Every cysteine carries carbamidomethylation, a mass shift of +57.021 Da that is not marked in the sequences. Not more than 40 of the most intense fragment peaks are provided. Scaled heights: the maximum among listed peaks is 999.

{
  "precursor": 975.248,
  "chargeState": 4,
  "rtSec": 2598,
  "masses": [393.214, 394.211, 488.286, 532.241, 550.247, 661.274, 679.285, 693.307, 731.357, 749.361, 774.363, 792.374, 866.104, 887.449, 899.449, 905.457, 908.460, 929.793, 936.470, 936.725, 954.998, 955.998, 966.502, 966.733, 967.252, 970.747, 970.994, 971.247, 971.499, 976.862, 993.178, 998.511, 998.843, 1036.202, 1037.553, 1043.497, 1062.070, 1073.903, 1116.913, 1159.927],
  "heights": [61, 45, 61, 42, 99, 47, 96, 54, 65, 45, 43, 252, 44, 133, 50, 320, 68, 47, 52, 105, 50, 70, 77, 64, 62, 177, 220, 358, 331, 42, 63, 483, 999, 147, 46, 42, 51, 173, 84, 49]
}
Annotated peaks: 488.286 = y4, 954.998 = y17^2, 1062.070 = y19^2 +LT, 998.511 = y27^3, 1036.202 = y28^3 +I, 1073.903 = y29^3 +L, 1116.913 = y30^3 +E, 1159.927 = y31^3 +E, 550.247 = b5, 679.285 = b6 +E, 792.374 = b7 +L, 905.457 = b8 +I, 899.449 = b24^3, 532.241 = b5-H2O, 661.274 = b6-H2O, 774.363 = b7-H2O, 887.449 = b8-H2O, 970.747 = precursor-H2O^4, 970.994 = precursor-NH3^4, 971.247 = precursor-NH3^4+i, 971.499 = precursor-NH3^4+2i, 998.843 = y27^3+i
Proposed sequence: VGTYEELIPTADLVCNLTPDKQHTSVVNAIMPLMK (prob. 90%)
Chemical formula: C171H281N43O54S3 | Explained intensity: 80% | Neutral mass: 3896.963 Da | Stretches of unproven order: V1-Y4, P9-N16, L17-T18, P19-T24, S25-M31, P32-K35

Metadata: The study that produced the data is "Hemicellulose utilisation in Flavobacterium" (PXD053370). Sample organism: Flavobacterium sp. F52. Sample details: strain: DSM2064 (UW101); material: whole cells; medium: minimal A medium with glucose. Protease: trypsin. Acquisition was done on Orbitrap Fusion.